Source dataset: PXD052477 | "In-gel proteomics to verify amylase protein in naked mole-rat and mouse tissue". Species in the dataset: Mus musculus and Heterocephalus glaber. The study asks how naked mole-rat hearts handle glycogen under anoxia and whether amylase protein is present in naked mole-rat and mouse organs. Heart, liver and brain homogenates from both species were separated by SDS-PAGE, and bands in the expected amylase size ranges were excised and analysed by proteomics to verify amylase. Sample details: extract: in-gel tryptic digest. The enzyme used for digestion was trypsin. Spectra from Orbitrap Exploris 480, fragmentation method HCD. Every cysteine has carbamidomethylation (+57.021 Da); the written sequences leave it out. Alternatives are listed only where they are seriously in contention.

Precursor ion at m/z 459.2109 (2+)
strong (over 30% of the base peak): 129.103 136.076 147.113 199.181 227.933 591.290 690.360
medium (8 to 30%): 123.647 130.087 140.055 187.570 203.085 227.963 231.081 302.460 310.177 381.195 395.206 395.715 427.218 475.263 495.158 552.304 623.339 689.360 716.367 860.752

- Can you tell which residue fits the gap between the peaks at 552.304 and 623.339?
  The step is 71.035; alanine (A) has residue mass 71.037 and matches it.

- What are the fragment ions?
  m/z 147.113: y1 +K
m/z 310.177: y2 +Y
m/z 552.304: y4 +EI
m/z 623.339: y5 +A
m/z 495.158: b4
m/z 129.103: y1-H2O
m/z 130.087: y1-NH3
m/z 231.081: b2-CH4SO
m/z 136.076: imm Y

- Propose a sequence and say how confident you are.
  M(+15.99)M(+15.99)AEIYK (prob. 99%)

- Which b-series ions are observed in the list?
  b4.

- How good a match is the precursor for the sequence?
  The calculated m/z comes out at 459.2090, for an error of +4.2 ppm.

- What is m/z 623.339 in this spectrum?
  m/z 623.339 corresponds to y5, i.e. the last 5 residues (AEIYK), charge 1+.

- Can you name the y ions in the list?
  y1, y2, y4 and y5.